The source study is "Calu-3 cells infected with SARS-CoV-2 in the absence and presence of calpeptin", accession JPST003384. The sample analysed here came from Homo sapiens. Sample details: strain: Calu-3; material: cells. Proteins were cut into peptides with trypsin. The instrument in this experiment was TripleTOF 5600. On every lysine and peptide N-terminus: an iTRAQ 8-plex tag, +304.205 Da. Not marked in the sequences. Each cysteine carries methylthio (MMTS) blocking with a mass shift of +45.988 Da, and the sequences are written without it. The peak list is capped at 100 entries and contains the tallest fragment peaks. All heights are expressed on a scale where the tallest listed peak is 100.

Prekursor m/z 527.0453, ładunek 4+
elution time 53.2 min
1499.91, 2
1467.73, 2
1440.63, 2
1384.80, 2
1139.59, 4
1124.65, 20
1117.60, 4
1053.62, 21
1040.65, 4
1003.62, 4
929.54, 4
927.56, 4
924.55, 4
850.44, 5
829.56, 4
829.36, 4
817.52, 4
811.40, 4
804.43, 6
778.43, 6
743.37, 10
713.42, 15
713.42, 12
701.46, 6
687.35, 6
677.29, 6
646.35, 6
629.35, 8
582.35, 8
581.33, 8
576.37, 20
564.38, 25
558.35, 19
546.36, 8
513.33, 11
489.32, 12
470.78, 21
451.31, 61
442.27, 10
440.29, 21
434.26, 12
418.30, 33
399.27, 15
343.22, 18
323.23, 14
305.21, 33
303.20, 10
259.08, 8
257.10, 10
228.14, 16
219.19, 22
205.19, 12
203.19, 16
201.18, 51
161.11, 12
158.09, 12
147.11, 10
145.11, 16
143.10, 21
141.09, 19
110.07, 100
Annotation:
| m/z | ion |
|---|---|
| 451.31 | y1 +K |
| 701.46 | y3 +HL |
| 418.30 | b1 +L |
| 489.32 | b2 +A |
| 576.37 | b3 +S |
| 713.42 | b4 +H |
| 470.78 | b6^2+ +LN |
| 1053.62 | b7 +L |
| 1124.65 | b8 +A |
| 558.35 | b3-18 |
| 110.07 | imm H |
| 305.21 | tag ion |
Peptide call: LASHLNLAMCHLK [high]
Modifications: only the fixed ones | Theoretical neutral mass: 2104.1569 Da | Precursor mass error: -2.3 ppm | Bonds covered: 9 of 12 | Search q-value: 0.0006 | Protein's organism: Homo sapiens | Residues the ladder does not order: L5-N6, M9-C10, H11-L12